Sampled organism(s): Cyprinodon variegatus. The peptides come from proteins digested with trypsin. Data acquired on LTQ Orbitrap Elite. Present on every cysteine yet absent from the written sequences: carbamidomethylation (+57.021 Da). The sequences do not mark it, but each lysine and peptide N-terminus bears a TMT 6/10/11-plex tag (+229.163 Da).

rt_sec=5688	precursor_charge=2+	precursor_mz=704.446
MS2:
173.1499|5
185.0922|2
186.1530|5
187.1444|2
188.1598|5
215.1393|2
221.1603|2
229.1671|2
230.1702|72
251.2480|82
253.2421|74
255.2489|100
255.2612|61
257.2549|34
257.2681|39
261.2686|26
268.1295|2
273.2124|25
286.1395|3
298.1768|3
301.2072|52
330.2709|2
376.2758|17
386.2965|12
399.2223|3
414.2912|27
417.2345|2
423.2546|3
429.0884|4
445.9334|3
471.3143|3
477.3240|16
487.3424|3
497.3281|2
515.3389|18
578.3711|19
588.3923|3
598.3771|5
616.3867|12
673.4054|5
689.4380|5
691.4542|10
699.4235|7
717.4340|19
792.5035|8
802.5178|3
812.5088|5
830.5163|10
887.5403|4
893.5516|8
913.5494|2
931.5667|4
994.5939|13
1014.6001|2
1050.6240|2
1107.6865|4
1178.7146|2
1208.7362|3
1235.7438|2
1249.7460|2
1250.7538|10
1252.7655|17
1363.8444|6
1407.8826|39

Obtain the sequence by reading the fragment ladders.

Neutral precursor mass: 1406.877 Da, from m/z 704.446 at charge 2+.

y ladder (C-terminus first), start = water + proton (19.018):
y1 376.2758: +357.2580 = K(+229.16)
y2 477.3240: +101.0482 = T
y3 578.3711: +101.0471 = T
y4 691.4542: +113.0831 = L/I
y5 792.5035: +101.0493 = T
y6 893.5516: +101.0481 = T
y7 994.5939: +101.0423 = T
y8 1107.6865: +113.0926 = L/I
Last y -> MH+ (whole peptide): 300.20 = A with the terminal +229.16

b ladder, read from the N-terminal end, beginning with a proton (1.007):
b1 301.2072: +300.1999 = A with the terminal +229.16
b2 414.2912: +113.0840 = L/I
b3 515.3389: +101.0477 = T
b4 616.3867: +101.0478 = T
b5 717.4340: +101.0473 = T
b6 830.5163: +113.0823 = L/I
b7 931.5667: +101.0504 = T
The last b ion falls 458.31 short of MH+ minus water, which corresponds to maybe K(+229.16) + T; order not shown

Result: AITTTLTTK, 1406.875 Da (calculated). The steps do not tell L from I, so the letters chosen there are not shown by the ladders.

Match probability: 99%
Annotation: 230.1702 = intact tag, 273.2124 = a1, 301.2072 = b1, 376.2758 = y1, 386.2965 = a2, 414.2912 = b2, 417.2345 = int. ITTT, 477.3240 = y2, 487.3424 = a3, 497.3281 = b3-H2O, 515.3389 = b3, 578.3711 = y3, 588.3923 = a4, 598.3771 = b4-H2O, 616.3867 = b4, 689.4380 = a5, 691.4542 = y4, 699.4235 = b5-H2O, 717.4340 = b5, 792.5035 = y5, 802.5178 = a6, 812.5088 = b6-H2O, 830.5163 = b6, 893.5516 = y6, 913.5494 = b7-H2O, 931.5667 = b7, 994.5939 = y7, 1014.6001 = b8-H2O, 1107.6865 = y8, 1407.8826 = precursor